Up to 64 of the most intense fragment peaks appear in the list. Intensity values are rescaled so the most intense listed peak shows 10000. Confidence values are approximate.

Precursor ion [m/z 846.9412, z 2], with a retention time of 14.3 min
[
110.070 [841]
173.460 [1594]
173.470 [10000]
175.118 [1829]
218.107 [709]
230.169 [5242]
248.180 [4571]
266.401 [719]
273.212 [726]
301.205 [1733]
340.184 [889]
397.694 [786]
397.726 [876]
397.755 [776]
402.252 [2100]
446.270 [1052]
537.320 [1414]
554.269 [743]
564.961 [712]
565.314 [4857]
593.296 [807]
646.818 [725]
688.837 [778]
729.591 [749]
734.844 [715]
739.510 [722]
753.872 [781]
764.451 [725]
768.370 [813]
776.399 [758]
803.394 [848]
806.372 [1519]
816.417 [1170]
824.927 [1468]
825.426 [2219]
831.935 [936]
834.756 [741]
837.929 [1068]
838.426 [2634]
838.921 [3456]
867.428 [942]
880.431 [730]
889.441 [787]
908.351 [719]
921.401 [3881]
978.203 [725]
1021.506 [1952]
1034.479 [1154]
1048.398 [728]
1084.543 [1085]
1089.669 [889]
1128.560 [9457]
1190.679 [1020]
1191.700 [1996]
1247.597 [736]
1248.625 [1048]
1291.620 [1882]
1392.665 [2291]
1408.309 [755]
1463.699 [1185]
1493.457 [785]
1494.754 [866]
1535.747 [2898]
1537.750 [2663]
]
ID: (tmt)-ATYPNTGSPELASR [0.99]
Modified residues: a TMT 6/10/11-plex tag on the N-terminus; Intensity explained: 42%; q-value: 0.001; Source protein: Putative ferrous iron binding protein (CTHT_0012380, G0S153); Residues: 158-171; Species: Chaetomium thermophilum; Neutral mass: 1691.868 Da
Fragment assignments:
[
110.070 [841] [unassigned]
173.460 [1594] [unassigned]
173.470 [10000] [unassigned]
175.118 [1829] [y1]
218.107 [709] [unassigned]
230.169 [5242] [tag ion]
248.180 [4571] [unassigned]
266.401 [719] [unassigned]
273.212 [726] [a1]
301.205 [1733] [b1]
340.184 [889] [internal-PEL]
397.694 [786] [unassigned]
397.726 [876] [unassigned]
397.755 [776] [unassigned]
402.252 [2100] [b2]
446.270 [1052] [y4]
537.320 [1414] [a3]
554.269 [743] [unassigned]
564.961 [712] [unassigned]
565.314 [4857] [b3]
593.296 [807] [unassigned]
646.818 [725] [unassigned]
688.837 [778] [unassigned]
729.591 [749] [unassigned]
734.844 [715] [unassigned]
739.510 [722] [unassigned]
753.872 [781] [unassigned]
764.451 [725] [unassigned]
768.370 [813] [unassigned]
776.399 [758] [unassigned]
803.394 [848] [unassigned]
806.372 [1519] [unassigned]
816.417 [1170] [y8]
824.927 [1468] [unassigned]
825.426 [2219] [unassigned]
831.935 [936] [unassigned]
834.756 [741] [unassigned]
837.929 [1068] [precursor-H2O++]
838.426 [2634] [precursor-NH3++]
838.921 [3456] [precursor-NH3++ isotope]
867.428 [942] [unassigned]
880.431 [730] [unassigned]
889.441 [787] [unassigned]
908.351 [719] [unassigned]
921.401 [3881] [unassigned]
978.203 [725] [unassigned]
1021.506 [1952] [b8]
1034.479 [1154] [unassigned]
1048.398 [728] [unassigned]
1084.543 [1085] [unassigned]
1089.669 [889] [unassigned]
1128.560 [9457] [y11]
1190.679 [1020] [unassigned]
1191.700 [1996] [unassigned]
1247.597 [736] [b10]
1248.625 [1048] [unassigned]
1291.620 [1882] [y12]
1392.665 [2291] [y13]
1408.309 [755] [unassigned]
1463.699 [1185] [unassigned]
1493.457 [785] [unassigned]
1494.754 [866] [unassigned]
1535.747 [2898] [unassigned]
1537.750 [2663] [unassigned]
]

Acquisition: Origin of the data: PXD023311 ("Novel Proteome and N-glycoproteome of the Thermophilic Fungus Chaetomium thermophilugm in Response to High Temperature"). This sample is of Thermochaetoides thermophila origin. Sample conditions: strain: CGMCC 3.17990; material: mycelium; medium: CCM medium; time: 3 days growth; temperature: 30, 50 and 55 °C mixed in one TMT set; fraction: 17. Protein cleavage by trypsin. Instrument: Q Exactive Plus, HCD.